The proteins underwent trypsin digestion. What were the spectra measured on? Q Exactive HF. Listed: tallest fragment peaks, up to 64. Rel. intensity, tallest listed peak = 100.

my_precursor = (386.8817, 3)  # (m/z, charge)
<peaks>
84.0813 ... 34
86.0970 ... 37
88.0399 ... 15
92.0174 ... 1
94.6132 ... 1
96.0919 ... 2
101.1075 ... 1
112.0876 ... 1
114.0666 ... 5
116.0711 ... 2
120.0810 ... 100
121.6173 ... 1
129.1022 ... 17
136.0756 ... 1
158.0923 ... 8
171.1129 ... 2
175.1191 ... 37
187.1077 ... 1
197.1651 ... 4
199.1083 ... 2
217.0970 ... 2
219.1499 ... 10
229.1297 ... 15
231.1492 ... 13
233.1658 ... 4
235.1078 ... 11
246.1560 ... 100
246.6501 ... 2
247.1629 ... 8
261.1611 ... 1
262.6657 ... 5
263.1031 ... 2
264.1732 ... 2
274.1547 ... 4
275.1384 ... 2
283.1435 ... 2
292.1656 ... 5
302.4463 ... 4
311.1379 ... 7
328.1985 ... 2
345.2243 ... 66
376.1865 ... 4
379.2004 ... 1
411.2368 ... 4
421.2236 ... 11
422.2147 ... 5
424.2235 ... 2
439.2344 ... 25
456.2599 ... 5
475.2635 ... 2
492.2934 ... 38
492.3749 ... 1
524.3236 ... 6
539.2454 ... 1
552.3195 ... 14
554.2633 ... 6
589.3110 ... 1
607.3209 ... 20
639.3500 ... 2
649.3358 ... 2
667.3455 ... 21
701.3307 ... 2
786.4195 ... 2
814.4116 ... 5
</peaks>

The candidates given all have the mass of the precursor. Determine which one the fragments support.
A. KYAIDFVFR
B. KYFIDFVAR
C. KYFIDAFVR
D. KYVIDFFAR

Selected: B, KYFIDFVAR. A count of matched b and y ions gives 2 for A, 11 for B, 8 for C and 3 for D.

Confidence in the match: almost certain
Fragment annotation: {"175.1191": "y1", "246.1560": "y2", "345.2243": "y3", "492.2934": "y4", "246.6501": "y4(2+)", "607.3209": "y5", "292.1656": "b2", "439.2344": "b3", "552.3195": "b4", "667.3455": "b5", "814.4116": "b6", "158.0923": "y1-17", "229.1297": "y2-17", "328.1985": "y3-17", "475.2635": "y4-17", "589.3110": "y5-18", "274.1547": "b2-18", "275.1384": "b2-17", "421.2236": "b3-18", "649.3358": "b5-18", "101.1075": "a1", "264.1732": "a2", "411.2368": "a3", "524.3236": "a4", "639.3500": "a5", "786.4195": "a6", "171.1129": "internal-VA", "233.1658": "internal-FI-28", "235.1078": "internal-DF-28", "261.1611": "internal-FI", "263.1031": "internal-DF", "283.1435": "internal-YF-28", "311.1379": "internal-YF", "376.1865": "internal-FID", "424.2235": "internal-YFI", "84.0813": "immonium K-17", "86.0970": "immonium L/I", "88.0399": "immonium D", "112.0876": "immonium R-17", "120.0810": "immonium F", "136.0756": "immonium Y"}